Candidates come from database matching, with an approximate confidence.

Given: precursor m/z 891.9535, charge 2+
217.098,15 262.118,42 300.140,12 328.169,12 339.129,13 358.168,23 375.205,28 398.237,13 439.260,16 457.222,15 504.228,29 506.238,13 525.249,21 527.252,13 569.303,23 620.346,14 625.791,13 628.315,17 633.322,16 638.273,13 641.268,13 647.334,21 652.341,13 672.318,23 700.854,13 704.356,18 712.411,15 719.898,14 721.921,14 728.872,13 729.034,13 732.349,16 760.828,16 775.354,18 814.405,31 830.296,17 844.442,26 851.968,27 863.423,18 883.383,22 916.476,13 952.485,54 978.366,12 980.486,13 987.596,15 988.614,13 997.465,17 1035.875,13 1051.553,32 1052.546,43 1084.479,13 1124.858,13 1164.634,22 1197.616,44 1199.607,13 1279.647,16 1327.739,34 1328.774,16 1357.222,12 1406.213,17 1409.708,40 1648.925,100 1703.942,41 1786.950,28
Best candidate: NFLEN[Deamidated]LVTAFNVGSEK (75%)
Assignments:
217.098,15(?) 262.118,42(b2) 300.140,12(?) 328.169,12(?) 339.129,13(?) 358.168,23(?) 375.205,28(b3) 398.237,13(?) 439.260,16(?) 457.222,15(?) 504.228,29(?) 506.238,13(?) 525.249,21(?) 527.252,13(?) 569.303,23(?) 620.346,14(?) 625.791,13(?) 628.315,17(?) 633.322,16(y6) 638.273,13(?) 641.268,13(?) 647.334,21(?) 652.341,13(?) 672.318,23(?) 700.854,13(?) 704.356,18(?) 712.411,15(?) 719.898,14(?) 721.921,14(?) 728.872,13(?) 729.034,13(?) 732.349,16(b6) 760.828,16(?) 775.354,18(?) 814.405,31(b7-NH3) 830.296,17(?) 844.442,26(?) 851.968,27(?) 863.423,18(?) 883.383,22(?) 916.476,13(?) 952.485,54(y9) 978.366,12(?) 980.486,13(?) 987.596,15(?) 988.614,13(?) 997.465,17(?) 1035.875,13(?) 1051.553,32(y10) 1052.546,43(?) 1084.479,13(?) 1124.858,13(?) 1164.634,22(y11) 1197.616,44(?) 1199.607,13(?) 1279.647,16(y12) 1327.739,34(?) 1328.774,16(?) 1357.222,12(?) 1406.213,17(?) 1409.708,40(?) 1648.925,100(?) 1703.942,41(?) 1786.950,28(?)

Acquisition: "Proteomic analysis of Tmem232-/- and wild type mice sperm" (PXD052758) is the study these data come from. Taxon: Mus musculus. Sample conditions: material: sperm from caudal epididymis; time: 8 weeks old; multiplexed genotypes: Tmem232 knockout and wild type. Digestion protease: trypsin. Instrument for these spectra: timsTOF Pro. Note that fragments of known charge are reported as if singly charged.